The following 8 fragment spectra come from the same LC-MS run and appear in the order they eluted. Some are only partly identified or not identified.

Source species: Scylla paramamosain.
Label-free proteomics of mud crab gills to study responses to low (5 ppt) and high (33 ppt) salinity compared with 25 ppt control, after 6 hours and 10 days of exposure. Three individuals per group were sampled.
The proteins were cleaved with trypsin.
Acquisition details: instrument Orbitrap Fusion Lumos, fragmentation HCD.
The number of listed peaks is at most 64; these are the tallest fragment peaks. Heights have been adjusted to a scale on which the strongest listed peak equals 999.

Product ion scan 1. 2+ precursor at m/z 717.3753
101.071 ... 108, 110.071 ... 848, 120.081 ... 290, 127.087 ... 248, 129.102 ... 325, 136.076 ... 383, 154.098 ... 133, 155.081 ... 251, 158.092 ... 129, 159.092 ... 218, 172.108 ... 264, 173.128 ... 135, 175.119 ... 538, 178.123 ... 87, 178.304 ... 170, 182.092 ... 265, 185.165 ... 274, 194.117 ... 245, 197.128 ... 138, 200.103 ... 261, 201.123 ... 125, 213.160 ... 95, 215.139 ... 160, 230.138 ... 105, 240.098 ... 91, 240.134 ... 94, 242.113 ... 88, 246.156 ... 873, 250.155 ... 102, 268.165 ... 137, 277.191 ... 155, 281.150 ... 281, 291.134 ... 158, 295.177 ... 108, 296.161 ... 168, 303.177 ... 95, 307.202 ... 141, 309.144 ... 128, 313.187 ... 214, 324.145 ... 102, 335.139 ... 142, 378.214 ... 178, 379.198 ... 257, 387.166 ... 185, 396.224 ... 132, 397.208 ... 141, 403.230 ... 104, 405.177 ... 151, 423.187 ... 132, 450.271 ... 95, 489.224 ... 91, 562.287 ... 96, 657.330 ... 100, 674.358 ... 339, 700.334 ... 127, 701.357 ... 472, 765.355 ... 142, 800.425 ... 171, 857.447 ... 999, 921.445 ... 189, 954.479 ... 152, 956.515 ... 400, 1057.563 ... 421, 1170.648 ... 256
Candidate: QALTVGVGTVM[Oxidation]DAR
Probability correct: 90%
Next best: none
PTMs: oxidation on M11
Calculated mass: 1432.7344 Da
Bond coverage: 6 of 13
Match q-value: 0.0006
Species: Scylla paramamosain
Precursor neutral mass: 1432.736 Da
What each peak is: a1 101.071 | y1-NH3 158.092 | a2 172.108 | y1 175.119 | b2-H2O 182.092 | b2 200.103 | y2 246.156 | b3-H2O 295.177 | b3-NH3 296.161 | b3 313.187 | b4-H2O 396.224 | b4-NH3 397.208 | internal GTVM[Oxidation] 405.177 | y7-CH4SO 701.357 | y7 765.355 | y8-CH4SO 800.425 | y9-CH4SO 857.447 | y9 921.445 | y10-CH4SO 956.515 | y11-CH4SO 1057.563 | y12-CH4SO 1170.648

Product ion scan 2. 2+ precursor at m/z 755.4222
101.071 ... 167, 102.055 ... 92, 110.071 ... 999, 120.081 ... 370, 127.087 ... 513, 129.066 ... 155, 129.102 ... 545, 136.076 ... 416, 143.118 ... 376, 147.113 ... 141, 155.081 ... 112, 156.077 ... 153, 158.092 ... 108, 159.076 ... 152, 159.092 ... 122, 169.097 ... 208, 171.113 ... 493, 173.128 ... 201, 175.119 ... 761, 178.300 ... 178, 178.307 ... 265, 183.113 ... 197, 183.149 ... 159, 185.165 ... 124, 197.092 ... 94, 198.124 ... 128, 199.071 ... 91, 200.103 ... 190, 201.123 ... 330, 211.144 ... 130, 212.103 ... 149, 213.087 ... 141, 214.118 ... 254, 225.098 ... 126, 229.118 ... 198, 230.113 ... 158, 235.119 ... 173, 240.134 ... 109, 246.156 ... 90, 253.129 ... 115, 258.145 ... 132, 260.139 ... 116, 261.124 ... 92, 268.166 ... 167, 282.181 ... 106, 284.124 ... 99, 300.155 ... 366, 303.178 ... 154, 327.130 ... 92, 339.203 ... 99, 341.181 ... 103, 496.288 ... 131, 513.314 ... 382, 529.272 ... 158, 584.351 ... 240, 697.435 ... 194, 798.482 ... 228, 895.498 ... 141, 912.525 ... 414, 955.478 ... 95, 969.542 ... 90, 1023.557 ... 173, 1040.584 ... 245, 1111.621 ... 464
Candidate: AVEVAQNTLAPAVAR
Probability correct: 99%
Next best: none
PTMs: none
Calculated mass: 1508.8311 Da
Bond coverage: 11 of 14
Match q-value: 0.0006
Species: Scylla paramamosain
Precursor neutral mass: 1508.830 Da
What each peak is: Imm-Q 101.071 | Imm-E 102.055 | a2 143.118 | y1-NH3 158.092 | b2 171.113 | y1 175.119 | internal APA 240.134 | y2 246.156 | internal PAV 268.166 | internal LAP 282.181 | b3 300.155 | internal APAV 339.203 | y5-NH3 496.288 | y5 513.314 | y6 584.351 | y7 697.435 | y8 798.482 | y9-NH3 895.498 | y9 912.525 | y10-NH3 1023.557 | y10 1040.584 | y11 1111.621

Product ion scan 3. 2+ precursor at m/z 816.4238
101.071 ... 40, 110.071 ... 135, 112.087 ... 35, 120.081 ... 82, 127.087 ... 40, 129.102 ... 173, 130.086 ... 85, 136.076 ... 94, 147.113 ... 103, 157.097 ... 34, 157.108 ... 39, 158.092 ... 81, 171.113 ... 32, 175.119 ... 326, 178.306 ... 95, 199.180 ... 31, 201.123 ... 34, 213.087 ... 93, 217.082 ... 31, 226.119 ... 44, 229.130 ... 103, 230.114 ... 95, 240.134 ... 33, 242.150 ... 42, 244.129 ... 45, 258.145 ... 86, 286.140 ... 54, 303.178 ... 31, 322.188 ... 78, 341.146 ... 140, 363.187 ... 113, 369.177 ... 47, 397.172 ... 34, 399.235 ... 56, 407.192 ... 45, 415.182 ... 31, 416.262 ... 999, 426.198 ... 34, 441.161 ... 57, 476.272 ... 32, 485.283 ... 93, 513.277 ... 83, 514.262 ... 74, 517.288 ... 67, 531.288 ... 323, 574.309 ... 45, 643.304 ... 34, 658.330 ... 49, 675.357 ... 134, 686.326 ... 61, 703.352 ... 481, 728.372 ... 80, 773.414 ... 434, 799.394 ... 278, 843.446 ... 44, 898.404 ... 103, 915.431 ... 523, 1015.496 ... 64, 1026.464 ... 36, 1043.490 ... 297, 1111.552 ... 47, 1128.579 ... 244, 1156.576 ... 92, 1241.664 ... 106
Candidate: RNVFGEPDQLISEK
Probability correct: 99%
Next best: none
PTMs: none
Calculated mass: 1630.8315 Da
Bond coverage: 8 of 13
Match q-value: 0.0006
Precursor neutral mass: 1630.833 Da
What each peak is: Imm-Q 101.071 | Imm-R-NH3 112.087 | Imm-F 120.081 | y1-H2O 129.102 | y1-NH3 130.086 | y1 147.113 | y2-H2O 258.145 | internal PDQ 341.146 | y3 363.187 | y4 476.272 | b4 517.288 | b5 574.309 | a6 675.357 | b6-NH3 686.326 | b6 703.352 | b8-NH3 898.404 | b8 915.431 | a9 1015.496 | b9-NH3 1026.464 | b9 1043.490 | a10 1128.579 | b10 1156.576

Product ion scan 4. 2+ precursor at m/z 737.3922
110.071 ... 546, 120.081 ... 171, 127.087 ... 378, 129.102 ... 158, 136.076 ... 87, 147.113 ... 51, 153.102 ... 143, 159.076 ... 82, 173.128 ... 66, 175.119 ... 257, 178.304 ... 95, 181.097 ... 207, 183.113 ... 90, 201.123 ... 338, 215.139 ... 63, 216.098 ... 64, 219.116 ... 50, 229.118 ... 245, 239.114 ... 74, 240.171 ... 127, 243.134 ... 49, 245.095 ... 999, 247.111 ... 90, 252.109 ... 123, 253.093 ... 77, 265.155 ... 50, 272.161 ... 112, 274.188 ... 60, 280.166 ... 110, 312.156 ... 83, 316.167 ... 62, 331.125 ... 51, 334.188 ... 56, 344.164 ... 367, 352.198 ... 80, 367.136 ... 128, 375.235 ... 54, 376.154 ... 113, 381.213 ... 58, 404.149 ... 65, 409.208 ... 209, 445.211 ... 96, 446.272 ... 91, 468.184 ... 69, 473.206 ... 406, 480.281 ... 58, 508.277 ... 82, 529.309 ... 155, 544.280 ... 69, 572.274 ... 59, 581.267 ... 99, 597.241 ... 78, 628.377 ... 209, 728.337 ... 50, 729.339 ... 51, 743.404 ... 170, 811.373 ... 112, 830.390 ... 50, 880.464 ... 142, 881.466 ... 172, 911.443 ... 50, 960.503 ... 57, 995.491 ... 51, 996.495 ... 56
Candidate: TGLLEGGASAEVELK
Probability correct: 90%
Next best: none
PTMs: none
Calculated mass: 1472.7722 Da
Bond coverage: 4 of 14
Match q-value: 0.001
Species: Scylla paramamosain
Precursor neutral mass: 1472.770 Da
What each peak is: y1-H2O 129.102 | y1 147.113 | b2 159.076 | b3 272.161 | y10 960.503

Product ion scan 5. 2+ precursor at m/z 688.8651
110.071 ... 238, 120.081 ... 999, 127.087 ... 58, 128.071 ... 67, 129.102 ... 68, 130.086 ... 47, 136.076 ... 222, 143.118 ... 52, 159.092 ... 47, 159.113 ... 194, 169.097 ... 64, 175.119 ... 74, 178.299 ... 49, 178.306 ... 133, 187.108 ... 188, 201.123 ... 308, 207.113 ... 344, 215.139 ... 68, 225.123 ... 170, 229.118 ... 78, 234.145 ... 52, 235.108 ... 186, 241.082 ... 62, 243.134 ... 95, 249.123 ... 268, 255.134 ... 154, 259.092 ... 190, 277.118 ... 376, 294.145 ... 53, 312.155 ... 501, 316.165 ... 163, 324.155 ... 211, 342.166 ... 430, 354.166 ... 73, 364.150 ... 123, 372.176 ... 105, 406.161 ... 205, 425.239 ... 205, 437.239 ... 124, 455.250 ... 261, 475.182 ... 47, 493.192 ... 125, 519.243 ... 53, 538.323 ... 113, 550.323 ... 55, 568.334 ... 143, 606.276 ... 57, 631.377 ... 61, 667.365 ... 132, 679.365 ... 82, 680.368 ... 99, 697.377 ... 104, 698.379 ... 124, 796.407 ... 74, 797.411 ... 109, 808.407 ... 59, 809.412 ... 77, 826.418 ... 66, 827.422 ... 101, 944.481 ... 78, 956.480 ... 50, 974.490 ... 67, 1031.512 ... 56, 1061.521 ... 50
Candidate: DLTSETVANSLVK
Probability correct: 60%
Next best: none
Precursor neutral mass: 1375.716 Da
What each peak is: y1-H2O 129.102 | y1-NH3 130.086 | a2 201.123 | b2 229.118 | b3-H2O 312.155 | y6 631.377

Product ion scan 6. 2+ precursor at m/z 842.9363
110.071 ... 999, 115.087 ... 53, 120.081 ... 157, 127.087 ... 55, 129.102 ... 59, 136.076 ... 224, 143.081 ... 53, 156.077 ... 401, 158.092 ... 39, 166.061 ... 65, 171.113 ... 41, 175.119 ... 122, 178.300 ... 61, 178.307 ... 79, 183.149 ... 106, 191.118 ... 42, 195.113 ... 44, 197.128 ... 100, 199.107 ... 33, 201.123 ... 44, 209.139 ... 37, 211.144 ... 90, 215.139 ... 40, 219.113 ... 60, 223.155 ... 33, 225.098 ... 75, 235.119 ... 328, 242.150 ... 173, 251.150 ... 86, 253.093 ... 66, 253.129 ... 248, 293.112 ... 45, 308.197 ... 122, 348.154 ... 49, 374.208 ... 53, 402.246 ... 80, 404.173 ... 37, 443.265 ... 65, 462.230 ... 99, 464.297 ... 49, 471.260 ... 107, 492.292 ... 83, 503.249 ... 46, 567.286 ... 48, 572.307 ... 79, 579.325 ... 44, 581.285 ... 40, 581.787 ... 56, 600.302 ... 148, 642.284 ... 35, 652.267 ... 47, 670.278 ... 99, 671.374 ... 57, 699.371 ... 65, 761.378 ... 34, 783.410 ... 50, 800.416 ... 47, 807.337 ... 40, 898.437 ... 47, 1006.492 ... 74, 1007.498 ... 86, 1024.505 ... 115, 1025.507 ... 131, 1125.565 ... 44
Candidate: FAEIVNLHLADGTER
Probability correct: 99%
Next best: none
PTMs: none
Calculated mass: 1683.8580 Da
Bond coverage: 7 of 14
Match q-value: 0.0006
Species: Scylla paramamosain
Precursor neutral mass: 1683.858 Da
What each peak is: Imm-H 110.071 | Imm-F 120.081 | y1-NH3 158.092 | y1 175.119 | a2 191.118 | b2 219.113 | b3 348.154 | y4 462.230 | y7 761.378 | y8 898.437 | y10 1125.565

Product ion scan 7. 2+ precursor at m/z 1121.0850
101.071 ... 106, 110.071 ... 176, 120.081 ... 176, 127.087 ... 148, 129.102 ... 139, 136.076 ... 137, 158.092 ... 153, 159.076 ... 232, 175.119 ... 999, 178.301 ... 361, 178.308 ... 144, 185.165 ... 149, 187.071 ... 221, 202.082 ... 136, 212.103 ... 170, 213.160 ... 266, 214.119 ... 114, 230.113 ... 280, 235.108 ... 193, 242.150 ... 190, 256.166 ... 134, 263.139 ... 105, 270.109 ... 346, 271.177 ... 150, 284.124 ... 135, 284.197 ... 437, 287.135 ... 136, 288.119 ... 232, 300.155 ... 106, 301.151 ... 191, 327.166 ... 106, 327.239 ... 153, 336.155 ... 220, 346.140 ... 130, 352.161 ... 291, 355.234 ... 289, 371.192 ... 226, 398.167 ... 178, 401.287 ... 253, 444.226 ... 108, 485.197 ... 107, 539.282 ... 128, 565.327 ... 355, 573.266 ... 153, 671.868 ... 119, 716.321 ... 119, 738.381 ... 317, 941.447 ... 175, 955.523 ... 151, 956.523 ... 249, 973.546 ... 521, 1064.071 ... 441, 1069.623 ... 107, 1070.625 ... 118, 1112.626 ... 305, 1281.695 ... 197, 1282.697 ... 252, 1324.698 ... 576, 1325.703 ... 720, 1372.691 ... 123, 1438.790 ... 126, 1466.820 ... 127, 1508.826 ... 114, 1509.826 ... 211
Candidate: DATQSNVAIPDRPAFQELIR
Probability correct: 90%
Next best: none
PTMs: none
Calculated mass: 2240.1549 Da
Bond coverage: 6 of 19
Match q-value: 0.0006
Precursor neutral mass: 2240.155 Da
What each peak is: Imm-Q 101.071 | Imm-F 120.081 | y1-NH3 158.092 | a2 159.076 | y1 175.119 | b2 187.071 | b3-H2O 270.109 | y2-NH3 271.177 | internal VAI 284.197 | b3 288.119 | internal ATQ 301.151 | internal QEL 371.192 | b4-H2O 398.167 | y3 401.287 | internal PAFQ 444.226 | b5-H2O 485.197 | internal PAFQE 573.266 | b7 716.321 | y8-NH3 956.523 | y8 973.546 | y9-NH3 1112.626 | y11-NH3 1324.698 | y11-NH3 isotope 1325.703 | y13-NH3 1508.826

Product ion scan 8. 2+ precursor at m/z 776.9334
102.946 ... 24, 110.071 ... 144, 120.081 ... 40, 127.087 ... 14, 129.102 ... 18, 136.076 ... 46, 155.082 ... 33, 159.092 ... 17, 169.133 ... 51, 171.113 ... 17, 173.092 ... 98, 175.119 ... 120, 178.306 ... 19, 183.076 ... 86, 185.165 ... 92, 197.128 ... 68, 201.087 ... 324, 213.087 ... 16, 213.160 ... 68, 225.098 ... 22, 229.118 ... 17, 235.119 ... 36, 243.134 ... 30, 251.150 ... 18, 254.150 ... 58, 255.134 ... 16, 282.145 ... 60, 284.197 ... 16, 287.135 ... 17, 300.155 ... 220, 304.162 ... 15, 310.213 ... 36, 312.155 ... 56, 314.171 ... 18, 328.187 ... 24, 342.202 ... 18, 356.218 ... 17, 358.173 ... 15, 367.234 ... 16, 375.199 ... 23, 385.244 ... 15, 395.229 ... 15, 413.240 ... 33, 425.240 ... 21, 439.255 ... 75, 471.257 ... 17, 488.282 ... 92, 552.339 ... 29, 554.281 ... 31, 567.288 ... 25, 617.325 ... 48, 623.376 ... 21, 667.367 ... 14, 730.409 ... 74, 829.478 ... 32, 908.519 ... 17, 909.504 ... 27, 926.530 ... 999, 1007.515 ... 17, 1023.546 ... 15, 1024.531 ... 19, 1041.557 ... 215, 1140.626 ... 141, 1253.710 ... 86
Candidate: EAVLVDPVIELAER
Probability correct: 99%
Next best: none
PTMs: none
Calculated mass: 1551.8508 Da
Bond coverage: 12 of 13
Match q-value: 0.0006
Species: Scylla paramamosain
Precursor neutral mass: 1551.852 Da
What each peak is: internal PV-CO 169.133 | internal AV 171.113 | a2 173.092 | y1 175.119 | b2-H2O 183.076 | internal VL-CO 185.165 | internal PV 197.128 | b2 201.087 | internal DP 213.087 | internal VL 213.160 | internal IE 243.134 | b3-H2O 282.145 | internal AVL 284.197 | y2-NH3 287.135 | b3 300.155 | y2 304.162 | internal PVI 310.213 | internal VDP 312.155 | internal ELA 314.171 | internal LVD 328.187 | internal VIE 342.202 | internal IEL 356.218 | y3-NH3 358.173 | y3 375.199 | a4 385.244 | b4-H2O 395.229 | b4 413.240 | internal LVDP 425.240 | internal PVIE 439.255 | y4-NH3 471.257 | y4 488.282 | internal PVIEL 552.339 | y5 617.325 | internal PVIELA 623.376 | y6 730.409 | y7 829.478 | y8-H2O 908.519 | y8-NH3 909.504 | y8 926.530 | y9-H2O 1023.546 | y9-NH3 1024.531 | y9 1041.557 | y10 1140.626 | y11 1253.710